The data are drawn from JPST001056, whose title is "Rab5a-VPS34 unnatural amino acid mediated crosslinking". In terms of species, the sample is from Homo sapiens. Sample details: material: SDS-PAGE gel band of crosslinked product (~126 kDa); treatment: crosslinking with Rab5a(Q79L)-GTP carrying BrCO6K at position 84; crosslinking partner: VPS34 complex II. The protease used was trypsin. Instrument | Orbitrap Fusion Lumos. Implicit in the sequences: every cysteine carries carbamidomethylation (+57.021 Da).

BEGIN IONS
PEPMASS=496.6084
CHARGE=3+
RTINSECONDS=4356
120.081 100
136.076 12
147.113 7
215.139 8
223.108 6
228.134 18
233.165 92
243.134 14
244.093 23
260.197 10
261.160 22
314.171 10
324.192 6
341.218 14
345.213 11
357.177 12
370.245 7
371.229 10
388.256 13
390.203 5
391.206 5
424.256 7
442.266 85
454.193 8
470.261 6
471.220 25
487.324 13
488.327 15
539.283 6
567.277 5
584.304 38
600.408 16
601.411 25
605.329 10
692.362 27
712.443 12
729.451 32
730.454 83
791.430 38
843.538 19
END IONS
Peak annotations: 136.076 Imm-Y, 147.113 y1, 244.093 b2, 341.218 LNI internal, 345.213 y3, 357.177 b3, 424.256 y4-18, 442.266 y4, 454.193 b4-17, 471.220 b4, 567.277 b5-17, 584.304 b5, 605.329 y5, 692.362 y6, 791.430 y7
ID: DQLNIIVSYPPTK (0.99)
Modifications: none; Theoretical neutral mass: 1486.8031 Da; Bond coverage: 10 of 12; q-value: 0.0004; Protein match: Phosphatidylinositol 3-kinase catalytic subunit type 3 (PIK3C3, Q8NEB9); Organism: Homo sapiens